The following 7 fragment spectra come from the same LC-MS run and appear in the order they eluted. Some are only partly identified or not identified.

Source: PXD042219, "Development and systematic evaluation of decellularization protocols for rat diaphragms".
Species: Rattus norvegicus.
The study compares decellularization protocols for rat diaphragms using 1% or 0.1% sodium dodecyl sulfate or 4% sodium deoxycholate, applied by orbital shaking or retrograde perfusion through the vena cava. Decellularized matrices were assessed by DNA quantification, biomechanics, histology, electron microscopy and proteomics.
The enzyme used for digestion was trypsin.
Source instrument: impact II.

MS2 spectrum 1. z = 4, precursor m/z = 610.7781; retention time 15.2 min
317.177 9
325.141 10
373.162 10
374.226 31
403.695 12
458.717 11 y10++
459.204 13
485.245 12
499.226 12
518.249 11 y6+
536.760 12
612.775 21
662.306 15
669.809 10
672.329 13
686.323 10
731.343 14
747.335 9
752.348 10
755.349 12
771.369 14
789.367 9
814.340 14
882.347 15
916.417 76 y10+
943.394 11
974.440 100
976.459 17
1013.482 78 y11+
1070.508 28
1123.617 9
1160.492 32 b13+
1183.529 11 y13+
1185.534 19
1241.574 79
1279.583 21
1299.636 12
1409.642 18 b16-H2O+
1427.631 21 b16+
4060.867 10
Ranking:
1. GEP[Oxidation]GPQGHAGAQGPP[Oxidation]GPP[Oxidation]GNNGSP[Oxidation]GGK [unlikely, 30%]

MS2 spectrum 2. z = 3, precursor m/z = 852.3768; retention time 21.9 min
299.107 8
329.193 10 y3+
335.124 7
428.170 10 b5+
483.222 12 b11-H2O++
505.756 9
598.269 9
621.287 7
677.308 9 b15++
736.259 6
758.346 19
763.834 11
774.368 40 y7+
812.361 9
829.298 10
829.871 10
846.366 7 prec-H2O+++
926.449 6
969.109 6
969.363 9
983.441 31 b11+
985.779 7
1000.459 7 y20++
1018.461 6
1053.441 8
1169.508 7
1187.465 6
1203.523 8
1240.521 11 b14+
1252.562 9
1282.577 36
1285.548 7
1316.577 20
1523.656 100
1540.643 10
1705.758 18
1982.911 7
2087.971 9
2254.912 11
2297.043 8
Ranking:
1. GDTGPAGP[Oxidation]KGEP[Oxidation]GSP[Oxidation]GENGAP[Oxidation]GQM[Oxidation]GPR [unlikely, 30%]
2. GDTGP[Oxidation]AGPKGEP[Oxidation]GSP[Oxidation]GENGAP[Oxidation]GQM[Oxidation]GPR [unlikely, 5%]

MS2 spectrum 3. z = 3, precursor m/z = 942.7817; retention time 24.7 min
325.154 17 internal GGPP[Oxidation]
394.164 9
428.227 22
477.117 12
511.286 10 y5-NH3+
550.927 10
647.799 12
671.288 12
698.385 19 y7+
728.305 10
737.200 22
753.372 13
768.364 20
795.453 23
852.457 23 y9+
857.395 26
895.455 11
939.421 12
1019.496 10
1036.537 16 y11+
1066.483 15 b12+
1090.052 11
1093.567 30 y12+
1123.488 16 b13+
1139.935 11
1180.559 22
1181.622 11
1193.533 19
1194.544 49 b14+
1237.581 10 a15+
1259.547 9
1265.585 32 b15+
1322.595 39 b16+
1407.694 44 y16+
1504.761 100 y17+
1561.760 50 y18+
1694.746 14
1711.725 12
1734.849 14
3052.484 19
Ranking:
1. GAP[Oxidation]GEKGEGGPP[Oxidation]GAAGPP[Oxidation]GGSGP[Oxidation]AGPP[Oxidation]GPQGVK [unlikely, 30%]

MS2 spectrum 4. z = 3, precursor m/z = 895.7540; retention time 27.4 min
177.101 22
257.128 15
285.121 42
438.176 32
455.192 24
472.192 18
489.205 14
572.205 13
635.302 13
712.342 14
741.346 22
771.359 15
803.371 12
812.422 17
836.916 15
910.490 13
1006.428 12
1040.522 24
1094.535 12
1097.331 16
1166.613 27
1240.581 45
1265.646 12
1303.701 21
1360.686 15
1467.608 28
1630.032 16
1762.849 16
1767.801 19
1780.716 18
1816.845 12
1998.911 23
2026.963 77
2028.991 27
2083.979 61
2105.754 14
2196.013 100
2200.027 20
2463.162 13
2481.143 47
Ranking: no reliable match

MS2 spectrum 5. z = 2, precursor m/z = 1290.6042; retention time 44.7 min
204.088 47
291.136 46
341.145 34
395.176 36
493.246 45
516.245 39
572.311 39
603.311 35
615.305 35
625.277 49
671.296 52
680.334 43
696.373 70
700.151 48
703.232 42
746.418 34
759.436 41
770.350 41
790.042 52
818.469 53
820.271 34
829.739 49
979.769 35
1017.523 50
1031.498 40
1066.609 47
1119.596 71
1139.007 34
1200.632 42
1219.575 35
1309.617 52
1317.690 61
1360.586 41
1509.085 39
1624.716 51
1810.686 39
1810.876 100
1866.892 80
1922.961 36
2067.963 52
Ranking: no reliable match

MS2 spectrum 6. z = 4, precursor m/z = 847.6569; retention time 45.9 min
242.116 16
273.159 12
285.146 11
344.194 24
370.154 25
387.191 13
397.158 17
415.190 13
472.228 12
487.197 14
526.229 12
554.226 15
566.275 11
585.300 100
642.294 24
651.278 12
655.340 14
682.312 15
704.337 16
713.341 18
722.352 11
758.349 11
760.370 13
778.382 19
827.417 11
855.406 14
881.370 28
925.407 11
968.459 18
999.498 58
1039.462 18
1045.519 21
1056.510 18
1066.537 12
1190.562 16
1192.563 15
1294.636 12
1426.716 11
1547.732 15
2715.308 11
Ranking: no reliable match

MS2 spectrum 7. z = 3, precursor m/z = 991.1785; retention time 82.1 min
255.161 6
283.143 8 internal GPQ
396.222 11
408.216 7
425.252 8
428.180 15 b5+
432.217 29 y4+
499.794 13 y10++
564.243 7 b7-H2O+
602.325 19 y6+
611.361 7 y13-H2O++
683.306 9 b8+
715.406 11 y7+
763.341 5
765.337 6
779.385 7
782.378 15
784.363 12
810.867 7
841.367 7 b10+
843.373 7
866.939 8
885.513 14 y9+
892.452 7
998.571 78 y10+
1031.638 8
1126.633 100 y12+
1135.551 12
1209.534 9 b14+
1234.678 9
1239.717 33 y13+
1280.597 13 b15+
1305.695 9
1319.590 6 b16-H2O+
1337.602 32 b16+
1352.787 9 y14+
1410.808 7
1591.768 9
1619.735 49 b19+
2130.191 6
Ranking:
1. GPSGEPGTTGPP[Oxidation]GTAGPQGLLGAP[Oxidation]GILGLP[Oxidation]GSR [unlikely, 35%]